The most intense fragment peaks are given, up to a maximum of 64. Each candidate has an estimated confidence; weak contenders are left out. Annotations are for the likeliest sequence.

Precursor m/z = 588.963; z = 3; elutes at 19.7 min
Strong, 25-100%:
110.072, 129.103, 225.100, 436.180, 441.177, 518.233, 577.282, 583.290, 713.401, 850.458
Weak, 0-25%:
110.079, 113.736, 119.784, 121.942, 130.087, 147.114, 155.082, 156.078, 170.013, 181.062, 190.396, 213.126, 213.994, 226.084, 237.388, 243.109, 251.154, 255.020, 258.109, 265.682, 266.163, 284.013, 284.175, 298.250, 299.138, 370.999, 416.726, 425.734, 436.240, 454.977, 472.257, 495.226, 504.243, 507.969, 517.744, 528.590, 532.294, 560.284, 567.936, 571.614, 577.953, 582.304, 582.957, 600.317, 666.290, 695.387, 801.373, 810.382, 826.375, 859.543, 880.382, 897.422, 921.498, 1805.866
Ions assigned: 147.114 -> y1 | 284.175 -> y2 | 472.257 -> y4 | 600.317 -> y5 | 713.401 -> y6 | 850.458 -> y7 | 425.734 -> y7^2+ | 921.498 -> y8 | 532.294 -> y10^2+ | 243.109 -> b2 | 583.290 -> b11^2+ | 129.103 -> y1-H2O | 130.087 -> y1-NH3 | 266.163 -> y2-H2O | 582.304 -> y5-H2O | 695.387 -> y6-H2O | 416.726 -> y7-H2O^2+ | 225.100 -> b2-H2O | 226.084 -> b2-NH3 | 441.177 -> b4-H2O | 826.375 -> b8-H2O | 897.422 -> b9-H2O | 517.744 -> b10-H2O^2+ | 518.233 -> b10-NH3^2+ | 801.373 -> b15-NH3^2+ | 582.957 -> p-H2O^3+ | 251.154 -> int(HL) | 258.109 -> int(DAA) | 110.072 -> Imm-H
Plausible peptides:
1) QNTDKDAAAHLQTSHK | 99%
Modified residues: none
Chemical formula: C72H117N25O27
Theoretical neutral mass: 1763.8551 Da
Bond coverage: 9 of 15
Source protein: Nuclear receptor-binding factor 2 (NRBF2, Q96F24)
Protein's organism: Homo sapiens
Precursor neutral mass: 1763.867 Da
Order taken from the database: Q1-N2, T3-D6, T13-S14

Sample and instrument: The material is from Homo sapiens. The peptide ions were fragmented by HCD.